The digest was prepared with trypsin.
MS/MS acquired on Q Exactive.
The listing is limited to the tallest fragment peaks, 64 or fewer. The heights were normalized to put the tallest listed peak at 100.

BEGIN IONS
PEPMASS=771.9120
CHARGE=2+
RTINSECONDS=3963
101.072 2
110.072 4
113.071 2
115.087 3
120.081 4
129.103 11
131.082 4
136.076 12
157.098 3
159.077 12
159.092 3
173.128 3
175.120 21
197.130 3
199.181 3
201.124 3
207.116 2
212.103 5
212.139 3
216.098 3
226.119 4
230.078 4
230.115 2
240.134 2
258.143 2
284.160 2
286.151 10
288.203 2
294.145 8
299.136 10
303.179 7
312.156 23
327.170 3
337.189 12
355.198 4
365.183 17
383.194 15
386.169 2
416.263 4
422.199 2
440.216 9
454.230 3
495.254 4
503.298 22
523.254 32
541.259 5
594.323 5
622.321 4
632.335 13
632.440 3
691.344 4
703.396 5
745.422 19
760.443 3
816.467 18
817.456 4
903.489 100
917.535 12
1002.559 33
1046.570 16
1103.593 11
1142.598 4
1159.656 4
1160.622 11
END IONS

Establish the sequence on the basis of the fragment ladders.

The precursor has m/z 771.9120 and charge 2+, which gives a neutral mass of 1541.809 Da.

y series (read from the C-terminus; start 19.018, water plus a proton):
y1 175.120: +156.102 = R
y2 303.179: +128.059 = Q
y3 416.263: +113.084 = L/I
y4 503.298: +87.035 = S
y5 632.335: +129.037 = E
y6 745.422: +113.087 = L/I
y7 816.467: +71.045 = A
y8 903.489: +87.022 = S
y9 1002.559: +99.070 = V
y10 1103.593: +101.034 = T
y11 1160.622: +57.029 = G
What is left from the last y ion to MH+: 382.19 = a stretch of undetermined residues

b series, read from the N-terminus, starting from a proton (1.007):
b(n) 312.156: +311.149 = a stretch of undetermined residues
b(n) 383.194: +71.038 = A
b(n) 440.216: +57.022 = G
b(n) 541.259: +101.043 = T

Putting the steps together: <gap 311.149>AGTVSALESLQR. This is not a full sequence. Mass does not tell L from I, so L stands for either.

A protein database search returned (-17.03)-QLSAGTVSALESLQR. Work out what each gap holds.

(-17.03)-QLS weighs 311.148, for the gap of 311.149.
Total: 1541.805 Da calculated, 1541.809 Da from the precursor.

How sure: confident, 99%
Fragment assignments: y1 +R (175.12), y2 +Q (303.18), y3 +L (416.26), y4 +S (503.30), y5 +E (632.34), y6 +L (745.42), y7 +A (816.47), y8 +S (903.49), y9 +V (1002.56), y10 +T (1103.59), y11 +G (1160.62), b3 +(-17.03)-QLS (312.16), b4 +A (383.19), b5 +G (440.22), b6 +T (541.26), y2-17 (286.15), b2-18 (207.12), b3-18 (294.15), b4-18 (365.18), b5-18 (422.20), b6-18 (523.25), b7-18 (622.32), a2 (197.13), a3 (284.16), a4 (355.20), int SA-28 (131.08), int SA (159.08), int LS-28 (173.13), int LS (201.12), int AGT-18 (212.10), int SAG (216.10), int AGT (230.12), Q immonium (101.07)